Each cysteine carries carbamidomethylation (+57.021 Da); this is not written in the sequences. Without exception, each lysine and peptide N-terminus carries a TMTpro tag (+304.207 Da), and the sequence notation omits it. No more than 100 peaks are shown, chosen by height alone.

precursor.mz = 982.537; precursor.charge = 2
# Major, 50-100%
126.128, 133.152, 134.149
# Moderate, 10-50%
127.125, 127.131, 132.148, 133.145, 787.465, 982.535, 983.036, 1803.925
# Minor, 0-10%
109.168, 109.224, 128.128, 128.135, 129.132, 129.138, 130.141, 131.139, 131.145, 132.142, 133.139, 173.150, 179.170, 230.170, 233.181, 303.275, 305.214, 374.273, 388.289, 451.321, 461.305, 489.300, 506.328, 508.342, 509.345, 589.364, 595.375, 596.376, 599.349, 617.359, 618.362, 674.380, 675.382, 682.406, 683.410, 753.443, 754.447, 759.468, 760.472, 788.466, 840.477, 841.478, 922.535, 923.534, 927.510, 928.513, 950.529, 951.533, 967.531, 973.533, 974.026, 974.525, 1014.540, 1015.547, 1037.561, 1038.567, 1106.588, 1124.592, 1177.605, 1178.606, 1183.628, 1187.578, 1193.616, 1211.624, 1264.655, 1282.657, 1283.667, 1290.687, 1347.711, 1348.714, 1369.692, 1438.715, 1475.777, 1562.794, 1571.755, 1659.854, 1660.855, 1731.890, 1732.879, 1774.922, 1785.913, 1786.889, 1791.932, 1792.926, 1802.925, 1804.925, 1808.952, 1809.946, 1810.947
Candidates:
#1 PSQGLYSSSASSGK (prob. 99%)
Mods: only the fixed ones | Calculated mass: 1963.0508 Da | Bond coverage: 13 of 13 | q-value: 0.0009 | Source protein: E3 ubiquitin-protein ligase UBR5 (UBR5, O95071) | Residues: 2070-2083 | Neutral mass: 1963.059 Da | Order not shown by the fragments: none
Ion assignments:
126.128 → reporter
127.125 → reporter
127.131 → reporter
128.128 → reporter
128.135 → reporter
129.132 → reporter
129.138 → reporter
130.141 → reporter
131.139 → reporter
131.145 → reporter
132.142 → reporter
132.148 → reporter
133.139 → reporter
133.145 → reporter
133.152 → reporter
134.149 → reporter
305.214 → cleaved tag
374.273 → a(1)
451.321 → y(1)
461.305 → a(2)
489.300 → b(2)
508.342 → y(2)
509.345 → y(2) isotope
589.364 → a(3)
595.375 → y(3)
596.376 → y(3) isotope
599.349 → b(3)-H2O
617.359 → b(3)
618.362 → b(3) isotope
674.380 → b(4)
675.382 → b(4) isotope
682.406 → y(4)
683.410 → y(4) isotope
753.443 → y(5)
754.447 → y(5) isotope
759.468 → a(5)
760.472 → a(5) isotope
787.465 → b(5)
788.466 → b(5) isotope
840.477 → y(6)
841.478 → y(6) isotope
922.535 → a(6)
923.534 → a(6) isotope
927.510 → y(7)
928.513 → y(7) isotope
950.529 → b(6)
951.533 → b(6) isotope
973.533 → parent-H2O^2+
982.535 → parent^2+
983.036 → parent^2+ isotope
1014.540 → y(8)
1015.547 → y(8) isotope
1037.561 → b(7)
1038.567 → b(7) isotope
1106.588 → b(8)-H2O
1124.592 → b(8)
1177.605 → y(9)
1178.606 → y(9) isotope
1183.628 → a(9)
1193.616 → b(9)-H2O
1211.624 → b(9)
1264.655 → b(10)-H2O
1282.657 → b(10)
1283.667 → b(10) isotope
1290.687 → y(10)
1347.711 → y(11)
1348.714 → y(11) isotope
1369.692 → b(11)
1438.715 → b(12)-H2O
1475.777 → y(12)
1562.794 → y(13)

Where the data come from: Material from Homo sapiens was analysed. Experimental condition: material: cells; health: childhood B cell precursor acute lymphoblastic leukemia; extract: soluble protein after heat treatment; fraction: 56. Peptides were generated by digestion with trypsin. Measured on Q Exactive HF (HCD).